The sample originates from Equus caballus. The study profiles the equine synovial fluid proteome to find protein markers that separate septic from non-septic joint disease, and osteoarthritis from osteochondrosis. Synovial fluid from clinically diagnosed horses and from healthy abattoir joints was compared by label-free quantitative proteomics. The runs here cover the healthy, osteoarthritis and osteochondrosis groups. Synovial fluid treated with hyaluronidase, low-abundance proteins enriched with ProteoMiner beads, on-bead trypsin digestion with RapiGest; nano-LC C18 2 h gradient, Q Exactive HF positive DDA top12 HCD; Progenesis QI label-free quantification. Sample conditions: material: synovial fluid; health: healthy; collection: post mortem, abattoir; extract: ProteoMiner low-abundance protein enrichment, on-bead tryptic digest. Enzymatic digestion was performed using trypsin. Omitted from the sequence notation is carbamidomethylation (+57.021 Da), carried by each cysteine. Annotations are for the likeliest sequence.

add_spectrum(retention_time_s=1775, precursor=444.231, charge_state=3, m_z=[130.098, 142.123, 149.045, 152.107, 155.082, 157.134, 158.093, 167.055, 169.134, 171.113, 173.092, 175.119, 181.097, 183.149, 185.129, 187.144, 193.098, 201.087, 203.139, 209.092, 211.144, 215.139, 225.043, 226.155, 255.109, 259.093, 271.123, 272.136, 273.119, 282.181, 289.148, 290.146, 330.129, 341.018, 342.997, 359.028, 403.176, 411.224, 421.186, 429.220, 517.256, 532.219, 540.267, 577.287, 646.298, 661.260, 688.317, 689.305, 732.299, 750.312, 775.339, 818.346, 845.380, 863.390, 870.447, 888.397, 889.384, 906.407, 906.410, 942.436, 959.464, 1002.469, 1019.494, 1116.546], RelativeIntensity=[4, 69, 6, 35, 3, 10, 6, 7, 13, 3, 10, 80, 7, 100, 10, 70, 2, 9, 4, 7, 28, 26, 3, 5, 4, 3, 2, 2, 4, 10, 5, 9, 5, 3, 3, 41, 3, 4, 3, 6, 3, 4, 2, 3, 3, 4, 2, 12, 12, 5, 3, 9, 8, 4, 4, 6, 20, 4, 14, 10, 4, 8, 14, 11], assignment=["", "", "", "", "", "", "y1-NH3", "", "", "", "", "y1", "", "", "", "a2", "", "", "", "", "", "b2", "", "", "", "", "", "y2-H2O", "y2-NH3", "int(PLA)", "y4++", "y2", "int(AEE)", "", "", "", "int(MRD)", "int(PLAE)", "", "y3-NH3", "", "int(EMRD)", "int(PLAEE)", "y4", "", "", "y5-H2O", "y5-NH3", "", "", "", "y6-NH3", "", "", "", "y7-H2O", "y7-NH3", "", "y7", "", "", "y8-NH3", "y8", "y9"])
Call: LTPLAEEMRDR 99%
Cleavages seen: 6 of 10 | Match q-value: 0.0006 | Residues the ladder does not order: L1-T2, A5-E7, M8-R9